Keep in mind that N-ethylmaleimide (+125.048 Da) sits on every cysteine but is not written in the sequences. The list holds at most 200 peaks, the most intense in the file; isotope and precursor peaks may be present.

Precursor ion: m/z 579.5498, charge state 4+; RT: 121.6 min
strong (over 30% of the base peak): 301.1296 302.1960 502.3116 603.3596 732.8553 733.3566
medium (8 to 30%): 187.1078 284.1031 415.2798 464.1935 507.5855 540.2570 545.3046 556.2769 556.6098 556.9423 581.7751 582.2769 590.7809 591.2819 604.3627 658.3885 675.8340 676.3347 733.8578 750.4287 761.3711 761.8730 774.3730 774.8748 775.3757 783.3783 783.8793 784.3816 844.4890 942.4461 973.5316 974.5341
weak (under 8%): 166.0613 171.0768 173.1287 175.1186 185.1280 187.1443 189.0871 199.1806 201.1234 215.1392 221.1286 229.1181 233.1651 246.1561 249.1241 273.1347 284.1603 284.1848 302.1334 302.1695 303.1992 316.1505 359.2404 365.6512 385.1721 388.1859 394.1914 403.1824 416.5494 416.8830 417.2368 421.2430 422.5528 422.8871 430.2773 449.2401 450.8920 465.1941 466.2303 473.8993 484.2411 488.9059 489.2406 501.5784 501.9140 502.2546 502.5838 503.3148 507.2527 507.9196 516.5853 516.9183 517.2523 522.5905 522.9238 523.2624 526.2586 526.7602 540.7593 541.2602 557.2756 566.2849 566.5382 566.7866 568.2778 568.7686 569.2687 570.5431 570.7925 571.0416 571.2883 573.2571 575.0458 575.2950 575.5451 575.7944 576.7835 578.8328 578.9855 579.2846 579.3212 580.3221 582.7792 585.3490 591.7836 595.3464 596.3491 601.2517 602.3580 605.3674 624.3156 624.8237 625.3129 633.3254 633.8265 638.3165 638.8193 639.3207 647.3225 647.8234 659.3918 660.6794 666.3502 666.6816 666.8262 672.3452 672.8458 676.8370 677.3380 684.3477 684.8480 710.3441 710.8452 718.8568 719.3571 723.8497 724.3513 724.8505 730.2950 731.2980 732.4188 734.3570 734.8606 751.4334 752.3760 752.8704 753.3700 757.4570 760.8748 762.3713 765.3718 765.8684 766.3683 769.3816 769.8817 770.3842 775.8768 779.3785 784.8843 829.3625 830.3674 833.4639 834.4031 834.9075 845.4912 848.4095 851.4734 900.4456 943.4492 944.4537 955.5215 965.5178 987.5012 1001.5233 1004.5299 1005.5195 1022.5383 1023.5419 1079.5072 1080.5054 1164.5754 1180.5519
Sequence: YHYHEVLHTIGNTFTSIFK(+8)
Estimated confidence: very high, 99%
Modified residues: a heavy SILAC label on K19; Molecular formula: C103[13C]6H155N25[15N]2O29; Calculated mass: 2314.1626 Da; Error: +3.2 ppm; Matched intensity: 64%; Backbone bonds with an ion: 16 of 18; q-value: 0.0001; From protein: Aspartate--tRNA ligase, cytoplasmic (AspRS, Q9XYM1); Organism: Drosophila melanogaster; Neutral mass: 2314.170 Da
Annotation: 171.0768 (int. TS-H2O) | 173.1287 (int. SI-CO) | 187.1443 (int. TI-CO) | 189.0871 (int. TS) | 201.1234 (int. SI) | 215.1392 (int. TI) | 221.1286 (int. TF-CO) | 229.1181 (int. EV) | 249.1241 (int. TF) | 273.1347 (a2) | 284.1603 (int. TSI-H2O) | 284.1848 (y2-H2O) | 301.1296 (b2) | 302.1334 (b2 13C) | 302.1695 (int. TSI) | 302.1960 (y2) | 303.1992 (y2 13C) | 365.6512 (b5^2) | 394.1914 (b9^3) | 415.2798 (y3) | 417.2368 (y7-H2O^2) | 449.2401 (int. FTSI) | 450.8920 (b11^3) | 464.1935 (b3) | 465.1941 (b3 13C) | 488.9059 (b12^3) | 489.2406 (b12^3 13C) | 502.3116 (y4) | 503.3148 (y4 13C) | 522.5905 (b13^3) | 522.9238 (b13^3 13C) | 540.2570 (b8^2) | 540.7593 (b8^2 13C) | 541.2602 (b8^2 13C2) | 573.2571 (a4) | 575.0458 (prec-H2O^4) | 575.2950 (prec-NH3^4) | 575.5451 (prec-NH3^4 13C) | 575.7944 (prec-NH3^4 13C2) | 581.7751 (b9-H2O^2) | 582.2769 (b9-H2O^2 13C) | 582.7792 (b9-H2O^2 13C2) | 585.3490 (y5-H2O) | 590.7809 (b9^2) | 591.2819 (b9^2 13C) | 591.7836 (b9^2 13C2) | 601.2517 (b4) | 603.3596 (y5) | 604.3627 (y5 13C) | 605.3674 (y5 13C2) | 638.3165 (b10-H2O^2) | 638.8193 (b10-H2O^2 13C) | 639.3207 (b10-H2O^2 13C2) | 647.3225 (b10^2) | 647.8234 (b10^2 13C) | 666.8262 (b11-H2O^2) | 675.8340 (b11^2) | 676.3347 (b11^2 13C) | 676.8370 (b11^2 13C2) | 677.3380 (b11^2 13C3) | 723.8497 (b12-H2O^2) | 724.3513 (b12-H2O^2 13C) | 724.8505 (b12-H2O^2 13C2) | 730.2950 (b5) | 731.2980 (b5 13C) | 732.4188 (y6-H2O) | 732.8553 (b12^2) | 733.3566 (b12^2 13C) | 733.8578 (b12^2 13C2) | 734.3570 (b12^2 13C3) | 750.4287 (y6) | 751.4334 (y6 13C) | 774.3730 (b13-H2O^2) | 774.8748 (b13-H2O^2 13C) | 775.3757 (b13-H2O^2 13C2) | 775.8768 (b13-H2O^2 13C3) | 783.3783 (b13^2) | 783.8793 (b13^2 13C) | 784.3816 (b13^2 13C2) | 784.8843 (b13^2 13C3) | 829.3625 (b6) | 830.3674 (b6 13C) | 833.4639 (y7-H2O) | 851.4734 (y7) | 942.4461 (b7) | 943.4492 (b7 13C) | 944.4537 (b7 13C2) | 965.5178 (y8) | 1004.5299 (y9-H2O) | 1005.5195 (y9-NH3) | 1022.5383 (y9) | 1023.5419 (y9 13C) | 1079.5072 (b8) | 1080.5054 (b8 13C) | 1180.5519 (b9)

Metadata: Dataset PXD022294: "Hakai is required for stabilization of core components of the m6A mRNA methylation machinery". organism=Drosophila melanogaster. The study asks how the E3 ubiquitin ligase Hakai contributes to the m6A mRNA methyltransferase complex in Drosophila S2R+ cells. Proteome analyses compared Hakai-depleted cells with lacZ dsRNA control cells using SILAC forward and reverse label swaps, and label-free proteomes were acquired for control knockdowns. The sample: strain: S2R+; material: cells; silac mix: Hakai knockdown (heavy) vs lacZ control knockdown (light), forward. The proteins were cleaved with trypsin. The instrument was Q Exactive Plus, and the fragmentation method was HCD.